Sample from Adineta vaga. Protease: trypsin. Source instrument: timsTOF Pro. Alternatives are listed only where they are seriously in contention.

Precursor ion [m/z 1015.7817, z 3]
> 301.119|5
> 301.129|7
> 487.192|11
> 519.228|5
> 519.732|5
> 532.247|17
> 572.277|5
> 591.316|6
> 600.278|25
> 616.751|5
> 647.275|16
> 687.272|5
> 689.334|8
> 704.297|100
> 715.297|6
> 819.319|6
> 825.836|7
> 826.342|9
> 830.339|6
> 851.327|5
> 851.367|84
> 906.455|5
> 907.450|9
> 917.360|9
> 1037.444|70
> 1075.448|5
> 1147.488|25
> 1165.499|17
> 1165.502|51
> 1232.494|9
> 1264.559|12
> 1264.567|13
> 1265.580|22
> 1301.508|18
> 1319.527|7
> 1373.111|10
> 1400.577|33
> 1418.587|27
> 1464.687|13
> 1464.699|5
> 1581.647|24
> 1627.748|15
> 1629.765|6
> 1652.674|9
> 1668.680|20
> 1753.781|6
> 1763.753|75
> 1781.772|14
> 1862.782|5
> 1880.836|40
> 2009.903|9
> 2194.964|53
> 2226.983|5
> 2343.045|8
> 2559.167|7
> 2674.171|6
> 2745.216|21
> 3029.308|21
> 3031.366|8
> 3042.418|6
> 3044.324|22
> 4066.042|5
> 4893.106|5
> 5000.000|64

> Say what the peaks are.
b2 = 301.129, b4 = 487.192, y8(2+) = 519.228, y8(2+) 13C = 519.732, y4 = 532.247, b5 = 600.278, y5 = 647.275, y6-NH3 = 687.272, y11(2+) = 689.334, y6 = 704.297, b6 = 715.297, b7 = 830.339, y7 = 851.367, b8 = 917.360, y8 = 1037.444, y9-H2O = 1147.488, y9 = 1165.502, b10 = 1232.494, y10 = 1264.567, b11-H2O = 1301.508, b11 = 1319.527, y23(2+) = 1373.111, b12-H2O = 1400.577, b12 = 1418.587, y12 = 1464.687, b13 = 1581.647, y13 = 1627.748, b14 = 1668.680, a15 = 1753.781, b15-H2O = 1763.753, b15 = 1781.772, b16 = 1880.836, b18 = 2194.964, y21 = 2559.167, y22 = 2674.171, y23 = 2745.216

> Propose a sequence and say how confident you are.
{"NWADIDDSWESVYSIVQWFGDNQDR": "secure"}

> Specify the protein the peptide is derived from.
Alpha-galactosidase (IZO911_LOCUS12976, A0A814AIN5, Adineta steineri), residues 554 to 578 (other genes whose proteins hold it: 3).

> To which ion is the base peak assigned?
m/z 704.297, ion y6, the last 6 residues (GDNQDR), charge 1+.

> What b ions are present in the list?
b2, b4, b5, b6, b7, b8, b10, b11, b12, b13, b14, b15, b16 and b18.

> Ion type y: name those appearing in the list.
y4, y5, y6, y7, y8, y9, y10, y11, y12, y13, y21, y22 and y23.